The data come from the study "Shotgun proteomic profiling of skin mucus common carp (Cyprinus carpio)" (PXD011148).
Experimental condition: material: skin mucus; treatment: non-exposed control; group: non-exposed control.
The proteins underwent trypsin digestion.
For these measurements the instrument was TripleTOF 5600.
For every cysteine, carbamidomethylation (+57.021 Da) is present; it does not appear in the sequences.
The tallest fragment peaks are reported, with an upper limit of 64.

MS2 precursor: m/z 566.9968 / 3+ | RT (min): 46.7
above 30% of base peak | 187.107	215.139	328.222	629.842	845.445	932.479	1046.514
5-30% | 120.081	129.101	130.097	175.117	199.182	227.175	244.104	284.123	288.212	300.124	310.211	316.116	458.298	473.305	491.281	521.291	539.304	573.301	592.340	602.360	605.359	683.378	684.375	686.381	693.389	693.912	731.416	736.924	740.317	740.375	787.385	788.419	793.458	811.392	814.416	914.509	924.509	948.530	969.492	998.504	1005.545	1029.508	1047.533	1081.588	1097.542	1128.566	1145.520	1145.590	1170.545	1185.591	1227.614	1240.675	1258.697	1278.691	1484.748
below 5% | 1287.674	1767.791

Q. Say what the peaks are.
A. y1 +R (175.12), y5 (602.36), y6 +E (731.42), y7 +G (788.42), y8 +G (845.45), y9 +S (932.48), y10 +N (1046.51), y11 +V (1145.59), y11^2 (573.30), y12 +L (1258.70), y12^2 (629.84), y13^2 +L (686.38), y15^2 +LT (793.46), b2 +IL (227.18), b3 +T (328.22), y10-NH3 (1029.51), y11-NH3 (1128.57), y12-H2O (1240.68), b3-H2O (310.21), a2 (199.18), int(LT) (215.14), int(GEE) (316.12)

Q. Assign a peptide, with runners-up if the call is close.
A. {"ILTLLVNSGGEEVAKR": 0.99}

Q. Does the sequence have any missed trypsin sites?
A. Number missed: 1, directly after K15.

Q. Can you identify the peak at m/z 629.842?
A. m/z 629.842 is labelled y12^2, which refers to the last 12 residues (LVNSGGEEVAKR), charge 2+.

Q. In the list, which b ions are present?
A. b2 and b3.